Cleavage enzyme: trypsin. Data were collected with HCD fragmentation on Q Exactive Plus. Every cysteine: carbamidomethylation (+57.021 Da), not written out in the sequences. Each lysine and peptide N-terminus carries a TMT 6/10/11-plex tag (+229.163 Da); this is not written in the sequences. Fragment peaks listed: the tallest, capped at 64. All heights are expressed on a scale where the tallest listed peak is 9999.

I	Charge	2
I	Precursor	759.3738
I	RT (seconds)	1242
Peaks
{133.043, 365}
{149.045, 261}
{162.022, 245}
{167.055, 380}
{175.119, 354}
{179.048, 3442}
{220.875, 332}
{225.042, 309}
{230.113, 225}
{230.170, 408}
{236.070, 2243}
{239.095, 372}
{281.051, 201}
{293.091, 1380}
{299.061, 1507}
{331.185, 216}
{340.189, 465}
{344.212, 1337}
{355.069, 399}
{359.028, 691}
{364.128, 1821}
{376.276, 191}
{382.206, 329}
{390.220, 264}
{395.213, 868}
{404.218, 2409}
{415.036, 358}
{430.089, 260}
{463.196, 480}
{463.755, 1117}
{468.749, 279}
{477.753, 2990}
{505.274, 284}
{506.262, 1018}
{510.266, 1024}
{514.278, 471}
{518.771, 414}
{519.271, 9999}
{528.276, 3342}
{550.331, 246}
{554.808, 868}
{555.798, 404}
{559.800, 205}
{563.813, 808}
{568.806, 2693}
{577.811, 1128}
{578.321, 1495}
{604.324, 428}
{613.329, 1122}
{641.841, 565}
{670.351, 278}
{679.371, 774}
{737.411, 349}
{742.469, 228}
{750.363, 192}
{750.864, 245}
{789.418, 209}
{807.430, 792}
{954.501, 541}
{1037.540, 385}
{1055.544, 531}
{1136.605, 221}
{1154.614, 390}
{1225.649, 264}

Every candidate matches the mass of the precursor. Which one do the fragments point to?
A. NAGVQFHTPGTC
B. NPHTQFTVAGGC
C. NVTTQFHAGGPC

B, NPHTQFTVAGGC.

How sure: 99%
Peak assignments:
179.048  y1
236.070  y2
293.091  y3
364.128  y4
463.196  y5
344.212  b1
578.321  b3
679.371  b4
807.430  b5
954.501  b6
477.753  b6 2+
1055.544  b7
528.276  b7 2+
1154.614  b8
577.811  b8 2+
1225.649  b9
613.329  b9 2+
641.841  b10 2+
670.351  b11 2+
789.418  b5-H2O
468.749  b6-H2O 2+
1037.540  b7-H2O
519.271  b7-H2O 2+
1136.605  b8-H2O
568.806  b8-H2O 2+
604.324  b9-H2O 2+
550.331  a3
750.363  parent-H2O 2+
750.864  parent-NH3 2+
230.113  internal TQ
133.043  Imm-C(cam)
230.170  cleaved tag